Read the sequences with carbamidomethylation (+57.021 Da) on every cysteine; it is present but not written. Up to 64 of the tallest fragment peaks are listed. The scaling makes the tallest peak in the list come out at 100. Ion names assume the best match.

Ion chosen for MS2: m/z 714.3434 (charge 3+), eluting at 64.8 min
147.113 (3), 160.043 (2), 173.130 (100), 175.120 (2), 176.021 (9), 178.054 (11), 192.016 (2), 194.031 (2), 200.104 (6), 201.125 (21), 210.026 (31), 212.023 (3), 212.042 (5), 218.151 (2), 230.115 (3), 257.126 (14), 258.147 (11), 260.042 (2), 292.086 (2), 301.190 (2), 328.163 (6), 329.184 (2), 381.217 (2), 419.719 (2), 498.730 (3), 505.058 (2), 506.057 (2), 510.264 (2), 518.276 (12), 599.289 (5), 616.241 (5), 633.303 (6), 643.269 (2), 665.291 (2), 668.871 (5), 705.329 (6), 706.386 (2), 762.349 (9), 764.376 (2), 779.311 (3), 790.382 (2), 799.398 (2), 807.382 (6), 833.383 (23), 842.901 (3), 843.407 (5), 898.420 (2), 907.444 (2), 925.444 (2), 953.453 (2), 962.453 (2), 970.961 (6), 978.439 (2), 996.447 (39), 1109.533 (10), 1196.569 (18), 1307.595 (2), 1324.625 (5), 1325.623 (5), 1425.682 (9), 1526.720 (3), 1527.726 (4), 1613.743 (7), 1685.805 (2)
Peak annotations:
- 147.113: y1 +K
- 218.151: y2 +A
- 381.217: y3 +Y
- 518.276: y4 +H
- 633.303: y5 +D
- 762.349: y6 +E
- 833.383: y7 +A
- 996.447: y8 +Y
- 498.730: y8^2+
- 1109.533: y9 +I
- 1196.569: y10 +S
- 1324.625: y11 +Q
- 1425.682: y12 +T
- 1526.720: y13 +T
- 1613.743: y14 +S
- 807.382: y14^2+
- 842.901: y15^2+ +A
- 970.961: y18^2+ +GAQ
- 201.125: b2 +TV
- 258.147: b3 +G
- 329.184: b4 +A
- 962.453: b18^2+
- 978.439: y8-H2O
- 1307.595: y11-NH3
- 898.420: y16-NH3^2+
- 799.398: b9-H2O
- 173.130: a2
- 301.190: a4
- 200.104: internal AQ
- 230.115: internal TQ
- 257.126: internal GAQ
- 328.163: internal GAQA
- 843.407: y15^2+ M+1
- 1325.623: y11 M+1
- 1527.726: y13 M+1
Suggested sequence: TVGAQASTTQSIYAEDHYAK
Confidence: confident
Modified residues: none
Chemical formula: C92H141N25O34
Backbone bonds with an ion: 18 of 19
Residues the ladder does not order: T1-V2

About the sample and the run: The protease used was trypsin. The instrument used was Q Exactive.